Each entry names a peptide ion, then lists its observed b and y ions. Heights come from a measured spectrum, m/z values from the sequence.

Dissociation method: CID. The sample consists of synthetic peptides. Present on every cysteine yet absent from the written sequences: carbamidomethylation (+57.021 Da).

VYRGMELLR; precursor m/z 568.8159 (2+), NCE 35
175.1190 310 y1
263.1390 80 b2
288.2030 70 y2
304.1547 20 b5^2
359.6995 10 y6^2
368.6760 20 b6^2
401.2871 729 y3
419.2401 260 b3
425.2180 30 b7^2
437.7500 120 y7^2
476.2616 80 b4
481.7600 20 b8^2
519.2817 100 y8^2
530.3297 130 y4
607.3021 80 b5
661.3702 130 y5
718.3916 999 y6
736.3447 869 b6
849.4287 599 b7
874.4927 10 y7
962.5128 889 b8

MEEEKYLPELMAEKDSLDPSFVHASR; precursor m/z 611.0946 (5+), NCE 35
235.6271 10 y4^2
261.0904 40 b2
300.8277 10 y8^3
333.1881 20 y3
390.1329 10 b3
402.2116 10 y7^2
450.7379 519 y8^2
462.2126 60 b7^2
470.2470 40 y4
486.9160 10 y13^3
508.2514 50 y9^2
510.7390 20 b8^2
519.1755 20 b4
529.9302 30 y14^3
553.6093 160 y15^3
569.3154 30 y5
575.2603 60 b9^2
597.2894 150 y16^3
631.8023 50 b10^2
634.9841 140 y17^3
641.9620 10 b16^3
647.2705 30 b5
665.8229 20 y12^2
677.9984 30 y18^3
679.6567 10 b17^3
697.3225 30 b11^2
710.3492 999 y19^3
716.3839 20 y6
717.9990 50 b18^3
732.8411 30 b12^2
748.0439 20 y20^3
794.3917 10 y14^2
802.3984 30 y21^3
803.4158 10 y7
810.3339 60 b6
829.9103 20 y15^2
895.4305 10 y16^2
900.4686 20 y8
923.4179 160 b7
962.4393 30 b16^2
1076.4949 20 b18^2
1149.5133 20 b9
1262.5973 10 b10

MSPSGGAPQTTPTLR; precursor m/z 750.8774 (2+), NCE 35
486.3035 160 y4
587.3511 40 y5
588.2446 110 b7
641.8411 999 y13^2
685.2974 40 b8
688.3988 30 y6
813.3560 10 b9
913.5101 490 y8
914.4036 190 b10
984.5472 40 y9
1015.4513 70 b11
1041.5687 40 y10
1098.5902 40 y11
1185.6222 20 y12
1282.6750 10 y13

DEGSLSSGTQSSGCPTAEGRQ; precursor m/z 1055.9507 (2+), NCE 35
360.1990 160 y3
489.2416 170 y4
502.2144 40 b5
560.2787 170 y5
589.2464 40 b6
661.3264 30 y6
676.2784 30 b7
733.2999 20 b8
758.3792 999 y7
761.8312 20 y15^2
805.3472 110 y16^2
834.3476 50 b9
861.8892 100 y17^2
905.4052 30 y18^2
918.4098 140 y8
933.9160 150 y19^2
962.4061 100 b10
975.4313 350 y9
982.9161 300 b20^2
998.4373 70 y20^2
1062.4633 150 y10
1136.4702 50 b12
1149.4954 370 y11
1193.4917 30 b13
1277.5538 120 y12
1353.5223 270 b14
1378.6016 70 y13
1435.6230 170 y14
1522.6550 180 y15
1551.6228 50 b16
1609.6871 150 y16
1622.6599 70 b17
1751.7025 120 b18
1809.8032 10 y18

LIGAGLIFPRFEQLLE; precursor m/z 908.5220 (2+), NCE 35
355.2340 20 b4
374.2286 10 y3
412.2554 80 b5
502.2871 20 y4
516.2797 10 y8^2
519.8266 20 b10^2
525.3395 150 b6
589.8138 30 y9^2
593.3608 50 b11^2
631.3297 20 y5
638.4236 180 b7
646.3559 10 y10^2
657.8821 40 b12^2
721.9114 579 b13^2
731.4086 10 y12^2
766.9272 20 y13^2
778.3981 999 y6
785.4920 200 b8
795.4379 80 y14^2
834.9954 400 b15^2
851.9800 40 y15^2
882.5447 30 b9
934.4993 40 y7
1031.5520 619 y8
1038.6459 30 b10
1178.6205 749 y9
1185.7142 40 b11
1291.7045 300 y10
1314.7568 80 b12
1404.7886 30 y11
1442.8154 90 b13
1461.8101 60 y12
1555.8995 60 b14
1589.8687 20 y14

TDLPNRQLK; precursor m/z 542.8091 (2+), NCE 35
217.0819 20 b2
260.1969 50 y2
330.1660 10 b3
378.2298 120 y6^2
413.2143 20 b7^2
434.7718 999 y7^2
469.7563 20 b8^2
492.2853 20 y8^2
658.3995 20 y5
755.4523 140 y6
825.4213 20 b7
938.5054 70 b8

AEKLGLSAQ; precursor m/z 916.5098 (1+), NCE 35
329.1819 40 b3
442.2660 160 b4
475.2511 30 y5
499.2875 150 b5
588.3351 170 y6
612.3715 539 b6
699.4036 400 b7
716.4301 320 y7
770.4407 999 b8
845.4727 10 y8

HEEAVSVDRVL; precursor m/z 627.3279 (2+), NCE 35
267.1088 420 b2
387.2714 260 y3
396.1514 110 b3
467.1885 200 b4
494.2771 10 y9^2
502.2984 130 y4
512.2463 430 b9^2
561.7805 639 b10^2
566.2569 370 b5
601.3668 130 y5
653.2889 60 b6
688.3988 809 y6
752.3574 50 b7
787.4672 350 y7
858.5043 509 y8
867.3843 150 b8
987.5469 999 y9
1116.5895 400 y10

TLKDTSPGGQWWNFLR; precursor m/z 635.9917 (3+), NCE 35
215.1390 60 b2
275.1608 20 y4^2
288.2030 100 y2
343.2340 30 b3
368.2005 70 y5^2
372.2003 10 b7^2
400.7111 20 b8^2
429.2218 30 b9^2
435.2714 160 y3
458.2609 50 b4
461.2401 340 y6^2
493.2511 250 b10^2
525.2694 110 y7^2
549.3143 569 y4
553.7802 120 y8^2
559.3086 120 b5
582.2909 30 y9^2
586.2908 739 b11^2
630.8173 140 y10^2
646.3406 330 b6
674.3333 190 y11^2
679.3304 270 b12^2
724.8571 20 y12^2
735.3937 999 y5
736.3519 450 b13^2
743.3934 50 b7
782.3706 50 y13^2
800.4149 70 b8
809.8860 120 b14^2
846.4181 979 y14^2
857.4363 240 b9
866.4281 390 b15^2
902.9601 30 y15^2
921.4730 539 y6
985.4949 330 b10
1049.5316 20 y7
1106.5530 20 y8
1163.5745 30 y9
1171.5742 60 b11

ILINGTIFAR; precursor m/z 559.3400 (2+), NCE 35
175.1190 10 y1
227.1754 370 b2
246.1561 30 y2
340.2595 90 b3
393.2245 170 y3
446.2560 270 y8^2
454.3024 80 b4
502.7980 80 y9^2
506.3085 100 y4
511.3239 30 b5
607.3562 90 y5
612.3715 30 b6
664.3777 270 y6
725.4556 50 b7
778.4206 659 y7
872.5240 20 b8
891.5047 999 y8
943.5612 20 b9
1004.5887 40 y9

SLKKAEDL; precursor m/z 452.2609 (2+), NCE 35
132.1019 30 y1
201.1234 290 b2
229.1603 50 b4^2
247.1288 160 y2
329.2183 60 b3
352.2029 260 y6^2
376.1714 10 y3
386.7136 999 b7^2
408.7449 220 y7^2
457.3133 50 b4
528.3504 60 b5
575.3035 320 y5
657.3930 210 b6
703.3985 899 y6
772.4199 100 b7